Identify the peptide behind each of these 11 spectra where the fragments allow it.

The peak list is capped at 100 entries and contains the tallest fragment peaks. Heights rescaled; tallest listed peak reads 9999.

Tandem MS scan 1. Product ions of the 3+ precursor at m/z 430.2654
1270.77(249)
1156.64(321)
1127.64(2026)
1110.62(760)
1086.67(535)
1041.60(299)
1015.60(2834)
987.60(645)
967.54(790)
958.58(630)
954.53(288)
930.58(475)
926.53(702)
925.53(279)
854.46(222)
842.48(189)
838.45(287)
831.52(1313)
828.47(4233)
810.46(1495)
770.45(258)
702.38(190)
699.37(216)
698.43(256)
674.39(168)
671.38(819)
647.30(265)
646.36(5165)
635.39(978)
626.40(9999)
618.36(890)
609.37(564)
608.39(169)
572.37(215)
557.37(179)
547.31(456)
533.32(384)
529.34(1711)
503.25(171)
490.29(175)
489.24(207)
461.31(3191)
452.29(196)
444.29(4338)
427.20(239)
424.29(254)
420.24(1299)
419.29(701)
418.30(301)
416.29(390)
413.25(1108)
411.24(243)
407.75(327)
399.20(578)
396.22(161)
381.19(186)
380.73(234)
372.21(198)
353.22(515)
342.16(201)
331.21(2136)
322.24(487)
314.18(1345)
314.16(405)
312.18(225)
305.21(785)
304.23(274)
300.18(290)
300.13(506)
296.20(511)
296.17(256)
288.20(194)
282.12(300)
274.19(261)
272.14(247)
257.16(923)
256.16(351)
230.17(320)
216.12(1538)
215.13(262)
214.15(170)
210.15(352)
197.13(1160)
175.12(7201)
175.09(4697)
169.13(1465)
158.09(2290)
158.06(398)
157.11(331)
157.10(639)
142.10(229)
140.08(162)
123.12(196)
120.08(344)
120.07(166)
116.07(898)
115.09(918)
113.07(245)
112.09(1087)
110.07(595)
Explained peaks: {"175.12": "y1 +R", "274.19": "y2 +V", "331.21": "y3 +G", "529.34": "y5 +VV", "626.40": "y6 +P", "828.47": "y7 +W(+15.99)", "461.31": "b1 +(+304.21)-R", "380.73": "b3²⁺ +W(+15.99)P", "958.58": "b5 +VV", "1015.60": "b6 +G", "157.11": "y1-H2O", "158.09": "y1-NH3", "257.16": "y2-NH3", "314.18": "y3-NH3", "413.25": "y4-NH3", "609.37": "y6-NH3", "646.36": "b2-NH3", "372.21": "b3-NH3²⁺", "842.48": "b4-NH3", "635.39": "a2", "930.58": "a5", "987.60": "a6", "157.10": "VG internal", "169.13": "PV-CO internal", "197.13": "PV internal", "256.16": "VVG internal", "272.14": "W(+15.99)P-CO internal", "296.20": "PVV internal", "300.13": "W(+15.99)P internal", "353.22": "PVVG internal", "399.20": "W(+15.99)PV internal", "452.29": "PVVGV internal", "112.09": "R-NH3 immonium", "305.21": "cleaved tag"}
Top hit: (+304.21)-RW(+15.99)PVVGVR
How sure: 0.75
Precursor neutral mass: 1287.774 Da

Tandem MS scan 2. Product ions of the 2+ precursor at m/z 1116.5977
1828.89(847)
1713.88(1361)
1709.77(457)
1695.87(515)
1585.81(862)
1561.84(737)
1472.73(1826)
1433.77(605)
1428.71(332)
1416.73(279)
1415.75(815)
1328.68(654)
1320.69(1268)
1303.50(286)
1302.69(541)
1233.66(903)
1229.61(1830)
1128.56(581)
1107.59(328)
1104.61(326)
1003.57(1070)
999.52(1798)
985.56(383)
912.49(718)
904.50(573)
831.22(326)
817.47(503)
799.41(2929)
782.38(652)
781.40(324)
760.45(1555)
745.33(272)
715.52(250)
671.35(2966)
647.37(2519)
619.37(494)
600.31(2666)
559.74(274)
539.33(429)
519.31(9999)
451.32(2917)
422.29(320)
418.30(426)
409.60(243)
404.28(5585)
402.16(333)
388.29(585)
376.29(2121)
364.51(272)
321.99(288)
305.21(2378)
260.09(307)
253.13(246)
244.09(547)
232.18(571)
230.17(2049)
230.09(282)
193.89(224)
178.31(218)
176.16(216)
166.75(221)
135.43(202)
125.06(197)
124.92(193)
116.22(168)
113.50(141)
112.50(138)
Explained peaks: {"451.32": "y1 +K[+304.2071]", "600.31": "y2 +C[+45.9877]", "671.35": "y3 +A", "799.41": "y4 +Q", "912.49": "y5 +L", "999.52": "y6 +S", "1128.56": "y7 +E", "1229.61": "y8 +T", "1328.68": "y9 +V", "1472.73": "y11 +GS", "1585.81": "y12 +I", "1713.88": "y13 +Q", "1828.89": "y14 +N[+0.9840]", "404.28": "b1 +[+304.2071]-V", "519.31": "b2 +N[+0.9840]", "647.37": "b3 +Q", "760.45": "b4 +I", "817.47": "b5 +G", "904.50": "b6 +S", "1003.57": "b7 +V", "1104.61": "b8 +T", "1233.66": "b9 +E", "1320.69": "b10 +S", "1433.77": "b11 +L", "1561.84": "b12 +Q", "781.40": "y4-H2O", "782.38": "y4-NH3", "1695.87": "y13-H2O", "985.56": "b7-H2O", "1302.69": "b10-H2O", "376.29": "a1", "619.37": "a3", "1107.59": "p-H2O²⁺", "244.09": "N[+0.9840]Q internal", "305.21": "cleaved tag"}
Top hit: [+304.2071]-VN[+0.9840]QIGSVTESLQAC[+45.9877]K[+304.2071]
How sure: 0.45
Could also be: [+304.2071]-VN[+0.9840]QIGSVTESIQAC[+45.9877]K[+304.2071] (prob. 0.45)
Precursor neutral mass: 2231.181 Da

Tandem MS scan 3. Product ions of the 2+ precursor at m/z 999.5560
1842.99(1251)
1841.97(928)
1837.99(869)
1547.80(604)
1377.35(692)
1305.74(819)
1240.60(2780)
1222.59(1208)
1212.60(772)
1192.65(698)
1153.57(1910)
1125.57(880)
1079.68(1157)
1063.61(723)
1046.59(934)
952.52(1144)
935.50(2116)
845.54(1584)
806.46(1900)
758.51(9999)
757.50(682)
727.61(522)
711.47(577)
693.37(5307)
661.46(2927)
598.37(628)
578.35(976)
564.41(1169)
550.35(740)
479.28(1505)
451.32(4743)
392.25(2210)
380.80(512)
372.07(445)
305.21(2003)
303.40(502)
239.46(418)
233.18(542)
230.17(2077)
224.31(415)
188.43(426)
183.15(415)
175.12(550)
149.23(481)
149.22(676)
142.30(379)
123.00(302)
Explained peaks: {"451.32": "y1 +K(+304.21)", "564.41": "y2 +L", "661.46": "y3 +P", "758.51": "y4 +P", "845.54": "y5 +S", "1063.61": "y6 +W(+31.99)", "1192.65": "y7 +E", "1305.74": "y8 +L", "392.25": "b1 +(+304.21)-S", "479.28": "b2 +S", "578.35": "b3 +V", "693.37": "b4 +D", "806.46": "b5 +L", "935.50": "b6 +E", "1153.57": "b7 +W(+31.99)", "1240.60": "b8 +S", "1547.80": "b11 +PPL", "1046.59": "y6-NH3", "1222.59": "b8-H2O", "550.35": "a3", "1125.57": "a7", "305.21": "cleaved tag"}
Top hit: (+304.21)-SSVDLEW(+31.99)SPPLK(+304.21)
How sure: 0.90
Calculated mass: 1997.0967 Da
Intensity explained: 73%
Precursor neutral mass: 1997.097 Da

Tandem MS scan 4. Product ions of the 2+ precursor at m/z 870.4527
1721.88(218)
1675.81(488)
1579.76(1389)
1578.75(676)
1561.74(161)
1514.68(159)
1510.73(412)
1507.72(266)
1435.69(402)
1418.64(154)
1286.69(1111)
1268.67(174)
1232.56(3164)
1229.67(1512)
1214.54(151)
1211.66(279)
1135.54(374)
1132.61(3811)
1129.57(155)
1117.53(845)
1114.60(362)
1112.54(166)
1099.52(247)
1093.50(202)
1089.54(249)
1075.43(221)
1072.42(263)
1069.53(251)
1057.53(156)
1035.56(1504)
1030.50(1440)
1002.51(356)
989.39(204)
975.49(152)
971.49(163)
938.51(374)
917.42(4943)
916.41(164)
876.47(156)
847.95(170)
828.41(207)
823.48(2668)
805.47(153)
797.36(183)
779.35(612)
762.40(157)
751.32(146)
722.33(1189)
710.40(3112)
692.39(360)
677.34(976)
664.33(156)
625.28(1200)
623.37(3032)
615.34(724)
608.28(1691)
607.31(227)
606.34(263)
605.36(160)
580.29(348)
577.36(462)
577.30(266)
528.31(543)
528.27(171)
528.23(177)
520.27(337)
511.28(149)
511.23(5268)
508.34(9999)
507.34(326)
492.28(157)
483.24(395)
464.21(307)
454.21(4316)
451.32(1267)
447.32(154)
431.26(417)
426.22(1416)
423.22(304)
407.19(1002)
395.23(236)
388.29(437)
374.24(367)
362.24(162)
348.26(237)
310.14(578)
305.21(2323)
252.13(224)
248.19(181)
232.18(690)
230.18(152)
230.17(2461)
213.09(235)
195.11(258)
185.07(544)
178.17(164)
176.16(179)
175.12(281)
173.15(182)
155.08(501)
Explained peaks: {"451.32": "y1 +K[+304.2071]", "508.34": "y2 +G", "623.37": "y3 +N[+0.9840]", "710.40": "y4 +S", "823.48": "y5 +I", "938.51": "y6 +D", "1035.56": "y7 +P", "1132.61": "y8 +P", "1229.67": "y9 +P", "615.34": "y9²⁺", "1286.69": "y10 +G", "454.21": "b1 +[+304.2071]-C[+45.9877]", "511.23": "b2 +G", "608.28": "b3 +P", "917.42": "b6 +PPD", "1030.50": "b7 +I", "1117.53": "b8 +S", "1232.56": "b9 +N[+0.9840]", "605.36": "y3-H2O", "606.34": "y3-NH3", "692.39": "y4-H2O", "805.47": "y5-H2O", "1114.60": "y8-H2O", "1211.66": "y9-H2O", "1268.67": "y10-H2O", "1099.52": "b8-H2O", "426.22": "a1", "483.24": "a2", "580.29": "a3", "1002.51": "a7", "1089.54": "a8", "155.08": "GP internal", "195.11": "PP internal", "213.09": "PD internal", "252.13": "GPP internal", "310.14": "PPD internal", "407.19": "PPPD internal", "423.22": "PPDI internal", "520.27": "PPPDI internal", "528.23": "PDISN[+0.9840] internal", "607.31": "PPPDIS internal", "625.28": "PPDISN[+0.9840] internal", "305.21": "cleaved tag"}
Top hit: [+304.2071]-C[+45.9877]GPPPDISN[+0.9840]GK[+304.2071]
How sure: 0.90
Precursor neutral mass: 1738.891 Da

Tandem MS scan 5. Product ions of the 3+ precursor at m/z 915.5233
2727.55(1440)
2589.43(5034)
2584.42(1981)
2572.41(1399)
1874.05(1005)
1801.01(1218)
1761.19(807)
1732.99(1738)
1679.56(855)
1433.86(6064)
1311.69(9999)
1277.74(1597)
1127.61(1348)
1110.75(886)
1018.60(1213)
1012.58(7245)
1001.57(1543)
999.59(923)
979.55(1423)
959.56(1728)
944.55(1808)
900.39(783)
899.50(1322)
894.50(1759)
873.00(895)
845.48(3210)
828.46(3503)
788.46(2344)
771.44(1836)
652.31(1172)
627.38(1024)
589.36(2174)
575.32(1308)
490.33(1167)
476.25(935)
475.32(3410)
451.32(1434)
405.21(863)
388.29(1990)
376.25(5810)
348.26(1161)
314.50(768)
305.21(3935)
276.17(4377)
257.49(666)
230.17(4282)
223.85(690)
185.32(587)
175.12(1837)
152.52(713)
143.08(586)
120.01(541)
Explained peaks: {"175.12": "y1 +R", "276.17": "y2 +T", "405.21": "y3 +E", "476.25": "y4 +A", "575.32": "y5 +V", "771.44": "y7 +PV", "828.46": "y8 +G", "899.50": "y9 +A", "1012.58": "y10 +L", "1127.61": "y11 +D", "1311.69": "y13 +PS", "1801.01": "y15 +GK(+304.21)", "376.25": "b1 +(+304.21)-A", "475.32": "b2 +V", "589.36": "b3 +N", "788.46": "b5 +QA", "845.48": "b6 +G", "944.55": "b7 +V", "1001.57": "b8 +G", "1433.86": "b9 +K(+304.21)", "1732.99": "b12 +PSD", "348.26": "a1", "490.33": "GK(+304.21) internal", "305.21": "cleaved tag"}
Top hit: (+304.21)-AVNQAGVGK(+304.21)PSDLAGPVVAETR
How sure: 0.99
Calculated mass: 2743.5478 Da
Intensity explained: 65%
Precursor neutral mass: 2743.548 Da

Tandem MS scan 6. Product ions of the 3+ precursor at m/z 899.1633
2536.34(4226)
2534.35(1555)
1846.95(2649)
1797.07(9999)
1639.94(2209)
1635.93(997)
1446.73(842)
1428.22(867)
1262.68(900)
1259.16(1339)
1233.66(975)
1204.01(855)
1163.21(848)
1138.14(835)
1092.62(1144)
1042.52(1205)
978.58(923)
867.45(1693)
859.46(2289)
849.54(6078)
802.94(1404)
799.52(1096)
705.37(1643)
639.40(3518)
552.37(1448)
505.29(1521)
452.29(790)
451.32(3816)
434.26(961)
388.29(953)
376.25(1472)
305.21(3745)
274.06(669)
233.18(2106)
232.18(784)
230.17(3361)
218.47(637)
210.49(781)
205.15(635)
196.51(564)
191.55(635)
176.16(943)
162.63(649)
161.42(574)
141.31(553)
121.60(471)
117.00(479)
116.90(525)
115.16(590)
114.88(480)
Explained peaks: {"451.32": "y1 +K(+304.21)", "552.37": "y2 +T", "639.40": "y3 +S", "849.54": "y5 +PL", "978.58": "y6 +E", "1092.62": "y7 +N", "376.25": "b1 +(+304.21)-A", "505.29": "b2 +E", "705.37": "b4 +AE", "1042.52": "b6 +W(+3.99)F", "859.46": "b9²⁺ +K(+304.21)EN", "1846.95": "b10 +E", "305.21": "cleaved tag"}
Top hit: (+304.21)-AEAEW(+3.99)FK(+304.21)ENEPLSTK(+304.21)
How sure: 0.90
Calculated mass: 2694.4686 Da
Intensity explained: 39%
Precursor neutral mass: 2694.468 Da

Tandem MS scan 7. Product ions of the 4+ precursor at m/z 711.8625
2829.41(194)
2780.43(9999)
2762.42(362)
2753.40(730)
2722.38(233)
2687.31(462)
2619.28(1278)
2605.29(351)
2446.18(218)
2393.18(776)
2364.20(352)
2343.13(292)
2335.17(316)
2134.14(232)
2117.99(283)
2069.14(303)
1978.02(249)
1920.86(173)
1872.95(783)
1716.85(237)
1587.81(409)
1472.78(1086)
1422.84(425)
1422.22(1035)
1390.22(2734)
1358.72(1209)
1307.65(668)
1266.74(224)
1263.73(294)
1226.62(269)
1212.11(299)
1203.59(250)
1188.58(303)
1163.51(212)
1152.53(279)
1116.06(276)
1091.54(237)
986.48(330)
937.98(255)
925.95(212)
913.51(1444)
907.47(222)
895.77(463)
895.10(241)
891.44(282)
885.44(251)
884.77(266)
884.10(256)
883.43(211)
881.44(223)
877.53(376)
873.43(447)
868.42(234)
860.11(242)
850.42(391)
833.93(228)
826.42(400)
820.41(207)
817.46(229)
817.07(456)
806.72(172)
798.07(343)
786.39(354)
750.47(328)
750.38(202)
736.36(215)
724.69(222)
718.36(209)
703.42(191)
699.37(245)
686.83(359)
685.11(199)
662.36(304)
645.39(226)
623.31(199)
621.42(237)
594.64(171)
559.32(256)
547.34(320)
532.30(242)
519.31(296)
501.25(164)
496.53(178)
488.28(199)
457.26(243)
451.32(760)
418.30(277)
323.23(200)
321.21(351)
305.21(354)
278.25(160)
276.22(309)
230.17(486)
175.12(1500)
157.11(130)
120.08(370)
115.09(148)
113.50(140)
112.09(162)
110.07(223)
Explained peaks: {"175.12": "y1 +R", "488.28": "y4 +ALE", "559.32": "y5 +A", "913.51": "y9", "457.26": "y9²⁺", "1472.78": "y14", "1587.81": "y15 +D", "1716.85": "y16 +E", "1872.95": "y17 +R", "2335.17": "y21", "798.07": "y22³⁺ +G", "724.69": "b17³⁺", "157.11": "y1-H2O", "850.42": "y16-NH3²⁺", "1116.06": "y20-NH3²⁺", "532.30": "b3-CH4SO", "645.39": "b4-CH4SO", "1307.65": "b9-CH4SO", "1422.22": "p²⁺", "112.09": "R-NH3 immonium", "120.08": "F immonium", "305.21": "cleaved tag"}
Top hit: (+304.21)-M(+15.99)GSIFDREDQTSSRPGSLAALER at M+1
How sure: 0.99
Calculated mass: 2842.4204 Da
Intensity explained: 23%
Precursor neutral mass: 2843.421 Da (M+1 peak)

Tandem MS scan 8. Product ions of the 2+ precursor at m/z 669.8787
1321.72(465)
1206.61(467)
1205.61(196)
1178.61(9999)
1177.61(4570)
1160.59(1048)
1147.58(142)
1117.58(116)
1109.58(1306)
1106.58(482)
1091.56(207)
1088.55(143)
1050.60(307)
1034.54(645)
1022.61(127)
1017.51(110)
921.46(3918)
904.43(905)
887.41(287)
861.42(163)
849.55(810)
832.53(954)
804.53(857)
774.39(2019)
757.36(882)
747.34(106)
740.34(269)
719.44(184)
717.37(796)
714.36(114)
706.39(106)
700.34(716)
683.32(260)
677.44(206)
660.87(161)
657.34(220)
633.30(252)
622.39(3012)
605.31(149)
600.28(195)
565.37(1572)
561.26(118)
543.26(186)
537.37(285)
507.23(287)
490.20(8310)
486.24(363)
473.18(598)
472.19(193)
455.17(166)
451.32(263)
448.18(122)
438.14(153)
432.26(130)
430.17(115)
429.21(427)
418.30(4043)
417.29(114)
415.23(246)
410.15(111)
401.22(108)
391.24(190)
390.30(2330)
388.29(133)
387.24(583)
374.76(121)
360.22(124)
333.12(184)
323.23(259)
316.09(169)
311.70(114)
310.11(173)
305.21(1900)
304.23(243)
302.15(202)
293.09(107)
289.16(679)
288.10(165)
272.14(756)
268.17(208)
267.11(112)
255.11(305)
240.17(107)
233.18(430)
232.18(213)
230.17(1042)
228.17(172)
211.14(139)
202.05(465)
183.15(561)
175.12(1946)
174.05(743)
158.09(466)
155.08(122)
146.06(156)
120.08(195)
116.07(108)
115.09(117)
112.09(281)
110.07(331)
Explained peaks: {"175.12": "y1 +R", "289.16": "y2 +N", "507.23": "y3 +W(+31.99)", "717.37": "y5 +PI", "774.39": "y6 +G", "921.46": "y7 +F", "418.30": "b1 +(+304.21)-I", "565.37": "b2 +F", "622.39": "b3 +G", "719.44": "b4 +P", "832.53": "b5 +I", "1050.60": "b6 +W(+31.99)", "158.09": "y1-NH3", "272.14": "y2-NH3", "490.20": "y3-NH3", "302.15": "y4-NH3²⁺", "700.34": "y5-NH3", "757.36": "y6-NH3", "904.43": "y7-NH3", "390.30": "a1", "537.37": "a2", "804.53": "a5", "660.87": "p-H2O²⁺", "155.08": "GP internal", "183.15": "PI-CO internal", "211.14": "PI internal", "268.17": "GPI internal", "333.12": "W(+31.99)N internal", "415.23": "FGPI internal", "429.21": "PIW(+31.99) internal", "486.24": "GPIW(+31.99) internal", "543.26": "PIW(+31.99)N internal", "112.09": "R-NH3 immonium", "120.08": "F immonium", "305.21": "cleaved tag"}
Top hit: (+304.21)-IFGPIW(+31.99)NR
How sure: 0.90
Calculated mass: 1337.7417 Da
Intensity explained: 56%
Precursor neutral mass: 1337.743 Da

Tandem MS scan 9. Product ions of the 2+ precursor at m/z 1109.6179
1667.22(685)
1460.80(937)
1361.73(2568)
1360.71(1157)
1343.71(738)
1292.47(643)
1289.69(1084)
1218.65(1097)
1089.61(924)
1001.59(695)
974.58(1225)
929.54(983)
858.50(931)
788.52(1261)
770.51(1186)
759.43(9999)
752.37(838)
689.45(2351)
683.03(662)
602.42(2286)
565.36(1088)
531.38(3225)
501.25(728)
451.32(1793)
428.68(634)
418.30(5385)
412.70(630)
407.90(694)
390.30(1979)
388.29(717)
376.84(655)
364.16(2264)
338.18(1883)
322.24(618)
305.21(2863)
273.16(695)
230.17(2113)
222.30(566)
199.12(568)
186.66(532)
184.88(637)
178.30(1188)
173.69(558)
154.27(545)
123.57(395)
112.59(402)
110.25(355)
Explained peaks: {"451.32": "y1 +K(+304.21)", "565.36": "y2 +N", "759.43": "y4 +PN(-17.03)", "858.50": "y5 +V", "929.54": "y6 +A", "418.30": "b1 +(+304.21)-L", "531.38": "b2 +I", "602.42": "b3 +A", "689.45": "b4 +S", "788.52": "b5 +V", "974.58": "b7 +AD", "1089.61": "b8 +D", "1218.65": "b9 +E", "1289.69": "b10 +A", "770.51": "b5-H2O", "390.30": "a1", "305.21": "cleaved tag"}
Top hit: (+304.21)-LIASVADDEAAVPN(-17.03)NK(+304.21)
How sure: 0.70
Precursor neutral mass: 2217.221 Da

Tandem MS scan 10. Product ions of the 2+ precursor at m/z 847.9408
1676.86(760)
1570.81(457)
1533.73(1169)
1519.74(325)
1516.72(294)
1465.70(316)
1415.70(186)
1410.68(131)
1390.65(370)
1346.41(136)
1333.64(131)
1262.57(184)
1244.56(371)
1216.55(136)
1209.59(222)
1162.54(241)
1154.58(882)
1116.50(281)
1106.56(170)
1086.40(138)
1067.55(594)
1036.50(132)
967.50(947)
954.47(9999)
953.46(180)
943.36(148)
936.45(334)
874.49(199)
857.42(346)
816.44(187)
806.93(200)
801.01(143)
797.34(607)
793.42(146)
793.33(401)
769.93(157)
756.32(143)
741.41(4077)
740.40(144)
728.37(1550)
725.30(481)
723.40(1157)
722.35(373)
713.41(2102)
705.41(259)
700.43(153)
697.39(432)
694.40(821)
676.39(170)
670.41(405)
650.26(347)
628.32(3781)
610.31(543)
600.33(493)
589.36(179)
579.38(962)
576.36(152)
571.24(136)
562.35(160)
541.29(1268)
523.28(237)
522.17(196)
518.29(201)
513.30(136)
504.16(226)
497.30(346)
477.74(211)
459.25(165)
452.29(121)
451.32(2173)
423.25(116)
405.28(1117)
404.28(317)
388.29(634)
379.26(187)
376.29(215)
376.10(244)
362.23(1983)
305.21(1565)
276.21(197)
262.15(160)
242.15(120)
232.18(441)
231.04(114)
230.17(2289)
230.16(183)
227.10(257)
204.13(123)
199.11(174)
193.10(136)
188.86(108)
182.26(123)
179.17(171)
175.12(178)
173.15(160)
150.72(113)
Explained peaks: nothing assigned
Top hit: no peptide assigned
Precursor neutral mass: 1693.867 Da

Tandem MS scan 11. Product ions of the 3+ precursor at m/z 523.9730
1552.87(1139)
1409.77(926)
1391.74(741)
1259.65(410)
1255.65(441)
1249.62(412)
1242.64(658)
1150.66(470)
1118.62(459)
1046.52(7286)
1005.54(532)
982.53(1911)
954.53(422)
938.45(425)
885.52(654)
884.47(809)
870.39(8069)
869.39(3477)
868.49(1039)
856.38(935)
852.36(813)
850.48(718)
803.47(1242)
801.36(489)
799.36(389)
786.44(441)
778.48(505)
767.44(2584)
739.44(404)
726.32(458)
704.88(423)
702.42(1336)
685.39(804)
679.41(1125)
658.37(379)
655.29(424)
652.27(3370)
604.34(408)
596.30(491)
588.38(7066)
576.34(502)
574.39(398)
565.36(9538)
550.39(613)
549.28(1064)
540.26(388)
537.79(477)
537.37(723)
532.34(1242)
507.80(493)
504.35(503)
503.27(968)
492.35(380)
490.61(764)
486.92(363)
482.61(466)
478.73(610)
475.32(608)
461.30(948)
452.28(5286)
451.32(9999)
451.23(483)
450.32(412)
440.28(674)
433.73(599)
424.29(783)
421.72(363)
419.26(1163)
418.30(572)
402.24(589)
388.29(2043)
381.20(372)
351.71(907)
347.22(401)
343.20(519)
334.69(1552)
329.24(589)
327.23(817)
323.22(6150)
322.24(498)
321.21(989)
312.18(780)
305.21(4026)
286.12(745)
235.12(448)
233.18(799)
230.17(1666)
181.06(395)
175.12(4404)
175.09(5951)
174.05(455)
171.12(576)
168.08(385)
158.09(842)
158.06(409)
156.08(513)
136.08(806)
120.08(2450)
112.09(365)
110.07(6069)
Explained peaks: {"451.32": "y1 +K(+304.21)", "588.38": "y2 +H", "702.42": "y3 +N", "351.71": "y3²⁺", "803.47": "y4 +T", "402.24": "y4²⁺", "1005.54": "y5 +W(+15.99)", "503.27": "y5²⁺", "1118.62": "y6 +I", "452.28": "b1 +(+304.21)-F", "565.36": "b2 +I", "767.44": "b3 +W(+15.99)", "868.49": "b4 +T", "982.53": "b5 +N", "685.39": "y3-NH3", "343.20": "y3-NH3²⁺", "786.44": "y4-NH3", "850.48": "b4-H2O", "424.29": "a1", "537.37": "a2", "739.44": "a3", "954.53": "a5", "110.07": "H immonium", "120.08": "F immonium", "305.21": "cleaved tag"}
Top hit: (+304.21)-FIW(+15.99)TNHK(+304.21)
How sure: 0.90
Calculated mass: 1568.8960 Da
Intensity explained: 42%
Precursor neutral mass: 1568.897 Da

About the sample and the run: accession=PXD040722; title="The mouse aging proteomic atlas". Taxon: Mus musculus. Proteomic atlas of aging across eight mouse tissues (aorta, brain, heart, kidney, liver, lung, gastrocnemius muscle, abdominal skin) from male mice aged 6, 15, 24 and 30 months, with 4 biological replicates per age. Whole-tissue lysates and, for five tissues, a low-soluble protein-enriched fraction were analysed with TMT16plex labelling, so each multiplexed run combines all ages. The peptides come from proteins digested with trypsin. Which instrument? Orbitrap Fusion Lumos.